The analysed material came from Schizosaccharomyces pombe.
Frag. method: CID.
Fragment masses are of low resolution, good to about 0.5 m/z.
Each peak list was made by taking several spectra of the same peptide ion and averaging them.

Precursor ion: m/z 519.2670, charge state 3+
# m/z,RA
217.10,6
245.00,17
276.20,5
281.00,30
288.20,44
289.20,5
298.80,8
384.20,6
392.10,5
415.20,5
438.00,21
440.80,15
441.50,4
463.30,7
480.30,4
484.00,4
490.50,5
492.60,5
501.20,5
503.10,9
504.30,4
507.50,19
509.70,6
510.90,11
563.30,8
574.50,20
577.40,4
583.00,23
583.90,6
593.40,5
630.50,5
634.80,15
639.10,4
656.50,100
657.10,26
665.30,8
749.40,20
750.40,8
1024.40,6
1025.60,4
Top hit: DEFQGVIHVQDIR (confidence 99%)
PTMs: none
Molecular formula: C68H106N20O22
Intensity explained: 58%
Bond coverage: 7 of 12
Protein's organism: Schizosaccharomyces pombe
Peak labels: a2 at 217.10, b2 at 245.00, y2 at 288.20, y6++ at 384.20, b3 at 392.10, y11+++ at 438.00, y7++ at 440.80, y8++ at 490.50, b4-NH3 at 503.10, y10++ at 583.00, y5 at 630.50, b11++ at 634.80, y11++ at 656.50, y6-H2O at 749.40, y6-H2O isotope at 750.40